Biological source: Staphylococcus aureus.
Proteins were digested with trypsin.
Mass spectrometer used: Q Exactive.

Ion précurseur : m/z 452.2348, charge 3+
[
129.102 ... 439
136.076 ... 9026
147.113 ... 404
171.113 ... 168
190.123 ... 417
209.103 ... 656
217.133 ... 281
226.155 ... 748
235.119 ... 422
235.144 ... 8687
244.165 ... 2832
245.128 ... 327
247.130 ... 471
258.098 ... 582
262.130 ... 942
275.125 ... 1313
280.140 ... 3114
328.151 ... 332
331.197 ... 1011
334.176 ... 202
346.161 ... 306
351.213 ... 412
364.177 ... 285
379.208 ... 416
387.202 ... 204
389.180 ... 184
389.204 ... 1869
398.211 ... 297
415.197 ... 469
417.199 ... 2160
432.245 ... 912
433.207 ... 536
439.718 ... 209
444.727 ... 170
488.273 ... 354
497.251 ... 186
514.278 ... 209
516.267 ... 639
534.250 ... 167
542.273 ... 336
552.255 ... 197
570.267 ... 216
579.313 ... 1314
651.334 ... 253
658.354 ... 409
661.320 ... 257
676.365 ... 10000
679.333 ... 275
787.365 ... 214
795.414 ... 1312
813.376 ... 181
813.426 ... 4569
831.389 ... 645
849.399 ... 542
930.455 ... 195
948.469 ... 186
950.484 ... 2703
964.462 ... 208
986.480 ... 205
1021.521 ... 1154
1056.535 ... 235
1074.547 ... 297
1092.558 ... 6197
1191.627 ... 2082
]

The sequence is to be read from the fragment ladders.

At charge 3+, a precursor m/z of 452.2348 gives a neutral mass of 1353.683 Da.

y series from the C-terminal end, starting value H2O + H+ (19.018):
y1 147.113: +128.095 = K
y2 244.165: +97.052 = P
y3 331.197: +87.032 = S
y4 432.245: +101.048 = T
y5 579.313: +147.068 = F
y6 676.365: +97.052 = P
y7 813.426: +137.061 = H
y8 950.484: +137.058 = H
y9 1021.521: +71.037 = A
y10 1092.558: +71.037 = A
y11 1191.627: +99.069 = V
Spacing between the final y ion and MH+: 163.06 = Y

Starting from a proton (1.007), the b series reads from the N-terminus:
b 334.176: +333.169 = a stretch of undetermined residues
b 542.273: +208.097 = a gap consistent with A + H
b 679.333: +137.060 = H

The spectrum matches YVAAHHPFTSPK, whose calculated mass is 1353.683 Da.

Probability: 0.99
Fragment annotation: 147.113 is y1, 244.165 is y2, 331.197 is y3, 432.245 is y4, 579.313 is y5, 676.365 is y6, 813.426 is y7, 950.484 is y8, 1021.521 is y9, 1092.558 is y10, 1191.627 is y11, 334.176 is b3, 542.273 is b5, 679.333 is b6, 129.102 is y1-H2O, 226.155 is y2-H2O, 658.354 is y6-H2O, 795.414 is y7-H2O, 398.211 is y7-H2O(2+), 1074.547 is y10-H2O, 245.128 is b2-H2O, 387.202 is b4-H2O, 661.320 is b6-H2O, 235.144 is a2, 514.278 is a5, 651.334 is a6, 171.113 is internal VA, 209.103 is internal AH, 235.119 is internal HP, 247.130 is internal HH-CO, 275.125 is internal HH, 280.140 is internal AAH, 346.161 is internal AHH, 379.208 is internal VAAH, 417.199 is internal AAHH, 433.207 is internal PFTS, 136.076 is imm Y